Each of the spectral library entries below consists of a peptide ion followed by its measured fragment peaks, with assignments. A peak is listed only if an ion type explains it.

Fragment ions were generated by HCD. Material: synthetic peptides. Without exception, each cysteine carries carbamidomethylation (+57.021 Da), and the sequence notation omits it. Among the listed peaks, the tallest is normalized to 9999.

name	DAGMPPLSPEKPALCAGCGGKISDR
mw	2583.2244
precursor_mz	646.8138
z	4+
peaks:
159.076 ... 3882 "a2+"
175.119 ... 3871 "y1+"
187.071 ... 3760 "b2+"
244.093 ... 9082 "b3+"
487.902 ... 1120 "y14+++"
590.764 ... 1701 "y11++"
621.325 ... 1254 "int. PPLSPE"
634.983 ... 2029 "y18+++"
637.325 ... 1772 "b13-H2O++"
682.828 ... 1129 "y13++"
705.025 ... 2606 "y20+++"
731.354 ... 4204 "y14++"
732.386 ... 2003 "y7+"
737.377 ... 9999 "y21+++"
795.407 ... 1268 "y15++"
908.441 ... 2173 "y17++"
949.450 ... 1896 "y9+"
951.956 ... 1870 "y18++"
1008.498 ... 1628 "y19++"
1020.483 ... 1338 "y10+"
1057.032 ... 1164 "y20++"
1057.539 ... 1736 "y20++ isotope"
$$$$
Probability correct: 0.99